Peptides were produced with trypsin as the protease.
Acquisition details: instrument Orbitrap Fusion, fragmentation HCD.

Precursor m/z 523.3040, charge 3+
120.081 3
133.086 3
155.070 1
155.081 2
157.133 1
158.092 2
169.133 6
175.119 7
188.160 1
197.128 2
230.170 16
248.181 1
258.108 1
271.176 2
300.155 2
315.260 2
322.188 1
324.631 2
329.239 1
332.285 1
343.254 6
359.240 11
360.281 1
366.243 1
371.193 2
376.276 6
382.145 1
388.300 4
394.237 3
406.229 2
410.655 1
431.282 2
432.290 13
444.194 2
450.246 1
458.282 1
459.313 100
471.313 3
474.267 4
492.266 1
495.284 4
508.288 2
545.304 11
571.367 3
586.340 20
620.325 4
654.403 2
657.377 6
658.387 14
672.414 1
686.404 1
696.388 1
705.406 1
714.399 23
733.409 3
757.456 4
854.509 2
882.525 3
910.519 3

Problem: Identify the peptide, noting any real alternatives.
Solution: [+229.1629]-IQDAGPVLADALR
Estimated confidence: very high, 99%
Runners-up: none found

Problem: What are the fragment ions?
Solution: {"y1-NH3": 158.092, "y1": 175.119, "whole tag": 230.170, "ADA internal": 258.108, "y2-NH3": 271.176, "LAD internal": 300.155, "a1": 315.260, "b1": 343.254, "y3": 359.240, "LADA internal": 371.193, "b2": 471.313, "y4": 474.267, "y5": 545.304, "b3": 586.340, "b4": 657.377, "y6": 658.387, "a5": 686.404, "b5-H2O": 696.388, "b5": 714.399, "y7": 757.456, "y8": 854.509, "a7": 882.525, "b7": 910.519}

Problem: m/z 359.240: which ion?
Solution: m/z 359.240, ion y3, the last 3 residues (ALR), charge 1+.

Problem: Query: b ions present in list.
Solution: b1, b2, b3, b4, b5 and b7.

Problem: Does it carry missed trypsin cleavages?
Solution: None were missed.

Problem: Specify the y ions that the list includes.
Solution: y1, y3, y4, y5, y6, y7 and y8.